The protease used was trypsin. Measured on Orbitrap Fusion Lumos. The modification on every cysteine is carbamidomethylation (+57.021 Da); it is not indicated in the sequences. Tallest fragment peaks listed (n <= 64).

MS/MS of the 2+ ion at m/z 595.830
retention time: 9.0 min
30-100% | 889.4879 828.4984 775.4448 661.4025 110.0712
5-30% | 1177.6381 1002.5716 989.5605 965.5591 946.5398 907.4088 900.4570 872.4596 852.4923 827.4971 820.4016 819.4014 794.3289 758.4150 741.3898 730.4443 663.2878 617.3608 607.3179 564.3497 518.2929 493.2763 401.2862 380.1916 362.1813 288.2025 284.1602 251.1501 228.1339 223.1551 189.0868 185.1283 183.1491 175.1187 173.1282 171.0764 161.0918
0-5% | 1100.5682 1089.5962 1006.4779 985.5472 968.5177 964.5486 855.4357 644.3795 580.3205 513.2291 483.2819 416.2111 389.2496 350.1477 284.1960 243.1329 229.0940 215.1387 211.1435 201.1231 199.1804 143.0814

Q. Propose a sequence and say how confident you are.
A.
  TSLNNPYIIR: near certain, 99%

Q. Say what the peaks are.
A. 161.0918 = a2, 171.0764 = b2-18, 173.1282 = int(SL-28), 175.1187 = y1, 189.0868 = b2, 201.1231 = int(SL), 228.1339 = int(LN), 229.0940 = int(NN), 284.1602 = b3-18, 288.2025 = y2, 401.2862 = y3, 416.2111 = b4, 493.2763 = y8-17^2, 513.2291 = b5-17, 564.3497 = y4, 644.3795 = y5-17, 661.4025 = y5, 758.4150 = y6-17, 775.4448 = y6, 872.4596 = y7-17, 889.4879 = y7, 985.5472 = y8-17, 1002.5716 = y8, 1089.5962 = y9

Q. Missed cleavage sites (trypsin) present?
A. It has none.

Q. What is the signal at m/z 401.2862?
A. m/z 401.2862 is assigned as y3, that is, the last 3 residues (IIR), charge 1+.